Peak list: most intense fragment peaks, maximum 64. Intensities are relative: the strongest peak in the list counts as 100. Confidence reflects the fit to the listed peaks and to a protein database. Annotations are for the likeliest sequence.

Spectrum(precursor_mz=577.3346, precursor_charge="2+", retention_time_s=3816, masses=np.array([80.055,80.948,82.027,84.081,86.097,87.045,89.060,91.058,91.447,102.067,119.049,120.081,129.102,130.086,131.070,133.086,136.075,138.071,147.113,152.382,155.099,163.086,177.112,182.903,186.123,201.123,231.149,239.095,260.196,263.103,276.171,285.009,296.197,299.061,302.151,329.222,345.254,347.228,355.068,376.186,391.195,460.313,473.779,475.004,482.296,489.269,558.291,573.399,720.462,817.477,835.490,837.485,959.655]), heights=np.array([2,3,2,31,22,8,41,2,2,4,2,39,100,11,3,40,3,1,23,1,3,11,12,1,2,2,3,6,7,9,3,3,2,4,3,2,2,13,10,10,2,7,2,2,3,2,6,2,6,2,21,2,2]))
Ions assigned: {"imm(K-NH3)": 84.081, "imm(L/I)": 86.097, "imm(F)": 120.081, "y1-H2O": 129.102, "y1-NH3": 130.086, "y1": 147.113, "a1": 163.086, "y2": 260.196, "b2-NH3": 302.151, "y3": 347.228, "int(DFL)": 376.186, "int(KDF)": 391.195, "y4": 460.313, "y8-NH3²⁺": 473.779, "y8²⁺": 482.296, "int(DFLL)": 489.269, "y5": 573.399, "y6": 720.462, "y7-H2O": 817.477, "y7": 835.490}
Possible peptides:
1. (+43.01)-FKDFLLSLK (confidence 99%)
Modifications: carbamylation on the N-terminus; Precursor mass error: +0.3 ppm; Explained intensity: 63%; Bonds covered: 8 of 8; Protein: Kinectin (KTN1, Q86UP2); Location: 284-292; Species: Homo sapiens; Measured neutral mass: 1152.655 Da; Order taken from the database: none

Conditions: The sample was sourced from Homo sapiens. Recorded for this sample: material: lung tissue; clinical group: lung squamous cell carcinoma tumor; method: label-free LC-MS/MS, Q Exactive, basic reversed-phase fractionation; fraction: bRPLC fraction 09. The protease here was trypsin. Ion dissociation was performed by HCD.